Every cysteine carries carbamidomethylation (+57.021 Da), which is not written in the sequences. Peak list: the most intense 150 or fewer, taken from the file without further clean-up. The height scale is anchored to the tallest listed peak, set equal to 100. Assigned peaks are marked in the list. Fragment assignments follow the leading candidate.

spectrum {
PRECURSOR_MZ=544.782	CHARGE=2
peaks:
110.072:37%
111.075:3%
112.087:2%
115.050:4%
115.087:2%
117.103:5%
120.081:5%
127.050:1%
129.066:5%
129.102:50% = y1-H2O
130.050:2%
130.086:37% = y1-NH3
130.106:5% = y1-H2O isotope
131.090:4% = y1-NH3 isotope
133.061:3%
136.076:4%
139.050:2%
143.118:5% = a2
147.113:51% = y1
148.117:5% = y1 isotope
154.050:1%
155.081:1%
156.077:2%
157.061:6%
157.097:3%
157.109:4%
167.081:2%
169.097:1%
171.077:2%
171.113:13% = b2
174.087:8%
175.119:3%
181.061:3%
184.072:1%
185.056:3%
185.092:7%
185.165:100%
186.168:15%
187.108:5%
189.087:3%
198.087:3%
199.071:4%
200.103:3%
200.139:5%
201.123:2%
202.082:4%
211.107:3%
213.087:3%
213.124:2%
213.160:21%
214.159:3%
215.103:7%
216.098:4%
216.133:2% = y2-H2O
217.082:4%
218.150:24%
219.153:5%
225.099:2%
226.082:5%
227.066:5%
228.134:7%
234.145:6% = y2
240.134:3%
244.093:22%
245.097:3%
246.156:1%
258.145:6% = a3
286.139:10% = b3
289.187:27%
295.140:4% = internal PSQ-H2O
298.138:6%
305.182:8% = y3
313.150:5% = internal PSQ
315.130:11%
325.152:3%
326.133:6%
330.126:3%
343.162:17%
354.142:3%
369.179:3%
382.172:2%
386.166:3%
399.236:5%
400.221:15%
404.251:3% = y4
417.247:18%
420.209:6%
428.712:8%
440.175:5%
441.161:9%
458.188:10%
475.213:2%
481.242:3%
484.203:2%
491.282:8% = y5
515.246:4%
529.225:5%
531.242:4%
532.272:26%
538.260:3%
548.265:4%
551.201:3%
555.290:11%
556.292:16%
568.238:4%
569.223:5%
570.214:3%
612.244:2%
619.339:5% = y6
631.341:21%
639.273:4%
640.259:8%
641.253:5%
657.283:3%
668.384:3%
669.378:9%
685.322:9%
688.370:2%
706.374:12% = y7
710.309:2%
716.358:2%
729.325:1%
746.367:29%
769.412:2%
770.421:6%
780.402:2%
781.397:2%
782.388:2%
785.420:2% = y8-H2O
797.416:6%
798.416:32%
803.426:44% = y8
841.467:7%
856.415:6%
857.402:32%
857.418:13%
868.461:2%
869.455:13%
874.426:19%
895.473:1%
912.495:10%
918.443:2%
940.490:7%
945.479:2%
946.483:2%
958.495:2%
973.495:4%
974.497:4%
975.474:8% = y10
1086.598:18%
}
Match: LGDPSQSVASK (confidence 99%)
Chemical formula: C45H77N13O18; Theoretical neutral mass: 1087.5510 Da; Intensity explained: 24%; Bonds covered: 10 of 10; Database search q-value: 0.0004; Neutral mass: 1087.549 Da

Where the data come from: Organisms in this study: Spodoptera frugiperda and Trichoplusia ni. Experimental condition: strain: Sf21; material: cells; extract: tryptic peptides, high pH reversed-phase prefractionated; method: MaxQuant Andromeda peak list, HCD FTMS. The protein sample was treated with trypsin for digestion. Where isotope peaks gave a fragment's charge, it was converted to its singly charged m/z.